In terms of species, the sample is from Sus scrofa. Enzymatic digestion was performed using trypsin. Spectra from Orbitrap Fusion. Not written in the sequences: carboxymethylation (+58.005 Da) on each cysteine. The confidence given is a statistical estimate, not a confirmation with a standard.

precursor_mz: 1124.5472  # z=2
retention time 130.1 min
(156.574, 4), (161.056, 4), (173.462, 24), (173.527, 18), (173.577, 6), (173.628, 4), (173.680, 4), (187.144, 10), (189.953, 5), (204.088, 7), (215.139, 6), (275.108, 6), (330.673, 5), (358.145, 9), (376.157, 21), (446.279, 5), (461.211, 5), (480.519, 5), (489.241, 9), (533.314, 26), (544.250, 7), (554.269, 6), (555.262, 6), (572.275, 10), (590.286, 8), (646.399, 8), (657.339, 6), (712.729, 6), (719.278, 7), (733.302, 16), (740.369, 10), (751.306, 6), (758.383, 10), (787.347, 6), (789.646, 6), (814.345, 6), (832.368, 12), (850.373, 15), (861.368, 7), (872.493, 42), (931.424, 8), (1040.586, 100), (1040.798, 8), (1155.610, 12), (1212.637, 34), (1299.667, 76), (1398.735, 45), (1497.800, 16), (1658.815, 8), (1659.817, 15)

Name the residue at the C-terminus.
Lysine, written K.

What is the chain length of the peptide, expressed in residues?
The peptide is 20 residues long.

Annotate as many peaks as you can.
187.14 a2, 215.14 b2, 275.11 int LC, 358.15 b3-H2O, 376.16 b3, 446.28 y3, 461.21 int TCVV, 489.24 b4, 533.31 y4, 572.28 b5-H2O, 590.29 b5, 646.40 y5, 733.30 b6-H2O, 751.31 b6, 832.37 b7-H2O, 850.37 b7, 872.49 y7, 931.42 b8-H2O, 1040.59 y9, 1155.61 y10, 1212.64 y11, 1299.67 y12, 1398.74 y13, 1497.80 y14, 1658.82 y15, 1659.82 y15 isotope

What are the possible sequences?
TLCLTCVVSGDPAPEISWLK, 99%

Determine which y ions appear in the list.
y3, y4, y5, y7, y9, y10, y11, y12, y13, y14 and y15.

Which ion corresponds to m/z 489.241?
For m/z 489.241, the assignment is b4: the first 4 residues (TLCL), charge 1+.

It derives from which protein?
Ig-like domain-containing protein (A0A8D1J0N1), residues 243 to 262 (shared; other genes: 1).

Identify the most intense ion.
The peak at m/z 1040.586 is assigned to y9, which represents the last 9 residues (PAPEISWLK), charge 1+.